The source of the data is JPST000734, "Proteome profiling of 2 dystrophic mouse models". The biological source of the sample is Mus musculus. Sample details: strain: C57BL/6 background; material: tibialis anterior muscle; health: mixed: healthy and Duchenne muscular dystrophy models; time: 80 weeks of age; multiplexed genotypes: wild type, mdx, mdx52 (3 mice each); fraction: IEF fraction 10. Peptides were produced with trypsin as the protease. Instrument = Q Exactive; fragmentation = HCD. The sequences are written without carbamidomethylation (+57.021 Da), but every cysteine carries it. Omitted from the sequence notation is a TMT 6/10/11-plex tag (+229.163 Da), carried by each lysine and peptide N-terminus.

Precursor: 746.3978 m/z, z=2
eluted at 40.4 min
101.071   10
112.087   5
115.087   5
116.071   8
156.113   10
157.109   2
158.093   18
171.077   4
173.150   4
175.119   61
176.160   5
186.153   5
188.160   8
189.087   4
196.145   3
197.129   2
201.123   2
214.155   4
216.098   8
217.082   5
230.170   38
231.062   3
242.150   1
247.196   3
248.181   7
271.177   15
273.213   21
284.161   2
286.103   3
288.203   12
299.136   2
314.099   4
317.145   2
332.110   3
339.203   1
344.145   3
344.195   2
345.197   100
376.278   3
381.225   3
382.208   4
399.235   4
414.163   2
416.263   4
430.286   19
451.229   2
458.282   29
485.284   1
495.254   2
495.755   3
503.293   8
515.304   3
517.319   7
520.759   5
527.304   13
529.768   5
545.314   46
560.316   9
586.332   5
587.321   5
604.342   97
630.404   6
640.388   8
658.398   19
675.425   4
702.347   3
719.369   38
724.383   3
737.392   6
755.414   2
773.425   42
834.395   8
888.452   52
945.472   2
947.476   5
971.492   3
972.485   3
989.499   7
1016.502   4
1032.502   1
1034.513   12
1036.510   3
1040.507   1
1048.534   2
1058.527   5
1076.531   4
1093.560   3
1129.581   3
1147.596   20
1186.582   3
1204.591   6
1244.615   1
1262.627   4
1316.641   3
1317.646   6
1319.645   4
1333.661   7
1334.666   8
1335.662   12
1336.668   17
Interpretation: DLSIDDTSQIR
Probability correct: 99%
Mods: only the fixed ones; Share of listed intensity explained: 79%; Species: Mus musculus; Observed mass: 1490.781 Da
Ion assignments: {"345.197": "b1+", "604.342": "y5+", "175.119": "y1+", "888.452": "b6+", "545.314": "b3+", "773.425": "b5+", "719.369": "y6+", "230.170": "intact tag", "458.282": "b2+", "1147.596": "y10+", "430.286": "a2+", "658.398": "b4+", "158.093": "y1-NH3+", "271.177": "y2-NH3+", "527.304": "b3-H2O+", "1034.513": "y9+", "288.203": "y2+", "101.071": "immonium Q", "640.388": "b4-H2O+", "503.293": "y4+", "216.098": "int. SQ", "834.395": "y7+", "517.319": "a3+", "989.499": "b7+", "630.404": "a4+", "1204.591": "b9+", "737.392": "precursor-H2O++", "1058.527": "b8-H2O+", "947.476": "y8+", "586.332": "y5-H2O+", "112.087": "immonium R-NH3", "587.321": "y5-NH3+", "217.082": "int. DT", "399.235": "y3-NH3+", "171.077": "int. TS-H2O", "214.155": "int. QI-CO", "189.087": "int. TS", "1016.502": "y9-H2O+", "1076.531": "b8+", "314.099": "int. DDT-H2O", "416.263": "y3+", "344.145": "int. IDD", "231.062": "int. DD", "702.347": "y6-NH3+", "332.110": "int. DDT", "1186.582": "b9-H2O+", "971.492": "b7-H2O+", "1129.581": "y10-H2O+", "317.145": "int. TSQ", "201.123": "int. LS", "157.109": "y1-H2O+", "299.136": "int. TSQ-H2O", "755.414": "b5-H2O+", "1048.534": "a8+", "242.150": "int. QI", "485.284": "y4-H2O+"}